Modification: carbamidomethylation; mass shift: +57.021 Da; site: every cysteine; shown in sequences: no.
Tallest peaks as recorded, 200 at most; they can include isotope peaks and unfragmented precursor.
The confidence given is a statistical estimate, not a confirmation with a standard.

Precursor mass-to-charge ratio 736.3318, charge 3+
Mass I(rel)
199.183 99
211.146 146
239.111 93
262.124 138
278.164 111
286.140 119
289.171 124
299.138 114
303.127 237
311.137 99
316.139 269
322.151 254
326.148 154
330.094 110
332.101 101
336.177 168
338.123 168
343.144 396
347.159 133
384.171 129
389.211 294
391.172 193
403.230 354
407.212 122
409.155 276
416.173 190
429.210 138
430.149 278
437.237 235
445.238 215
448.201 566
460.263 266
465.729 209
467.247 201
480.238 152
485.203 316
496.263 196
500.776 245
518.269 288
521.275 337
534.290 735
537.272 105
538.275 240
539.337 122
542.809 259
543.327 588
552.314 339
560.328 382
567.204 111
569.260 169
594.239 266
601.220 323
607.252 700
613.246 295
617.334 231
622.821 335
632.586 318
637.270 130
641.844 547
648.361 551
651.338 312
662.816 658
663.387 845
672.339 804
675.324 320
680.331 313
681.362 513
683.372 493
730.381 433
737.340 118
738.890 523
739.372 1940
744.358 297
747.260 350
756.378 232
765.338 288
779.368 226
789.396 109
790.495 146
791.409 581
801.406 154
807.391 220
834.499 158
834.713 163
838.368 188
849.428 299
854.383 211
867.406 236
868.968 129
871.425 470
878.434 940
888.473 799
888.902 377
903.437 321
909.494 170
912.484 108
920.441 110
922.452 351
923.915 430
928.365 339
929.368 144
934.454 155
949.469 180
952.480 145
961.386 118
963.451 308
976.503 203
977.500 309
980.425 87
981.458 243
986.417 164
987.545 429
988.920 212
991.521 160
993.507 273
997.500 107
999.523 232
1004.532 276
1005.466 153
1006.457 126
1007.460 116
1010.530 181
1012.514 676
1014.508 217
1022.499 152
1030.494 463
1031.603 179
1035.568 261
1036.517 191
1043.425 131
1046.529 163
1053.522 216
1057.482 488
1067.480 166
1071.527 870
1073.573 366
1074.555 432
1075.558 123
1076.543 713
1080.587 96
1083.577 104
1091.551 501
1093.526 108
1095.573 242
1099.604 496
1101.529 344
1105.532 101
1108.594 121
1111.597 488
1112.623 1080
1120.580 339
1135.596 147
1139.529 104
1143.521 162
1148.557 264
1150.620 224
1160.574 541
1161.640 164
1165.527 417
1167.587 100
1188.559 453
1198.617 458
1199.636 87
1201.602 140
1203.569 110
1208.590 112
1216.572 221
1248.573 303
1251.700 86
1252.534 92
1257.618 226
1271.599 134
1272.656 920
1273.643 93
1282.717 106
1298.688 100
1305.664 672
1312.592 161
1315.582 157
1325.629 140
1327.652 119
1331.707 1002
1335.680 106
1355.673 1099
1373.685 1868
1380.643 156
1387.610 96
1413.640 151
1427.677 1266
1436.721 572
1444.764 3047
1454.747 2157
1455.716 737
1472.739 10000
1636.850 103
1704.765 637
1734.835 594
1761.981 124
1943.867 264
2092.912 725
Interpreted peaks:
y12+: 1272.66
y7+: 730.38
y18++: 923.92
y13++: 680.33
y19-H2O+: 1943.87
y19++: 981.46
y14-NH3+: 1413.64
y11+: 1201.60
Top hit: SGTDGQACASAREGEAGP[Oxidation]ARSR, outside chance, 35%
Neutral mass: 2205.974 Da

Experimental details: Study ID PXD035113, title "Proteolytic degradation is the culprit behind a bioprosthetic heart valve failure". Species: Homo sapiens. Cleavage enzyme: trypsin. The instrument was maXis.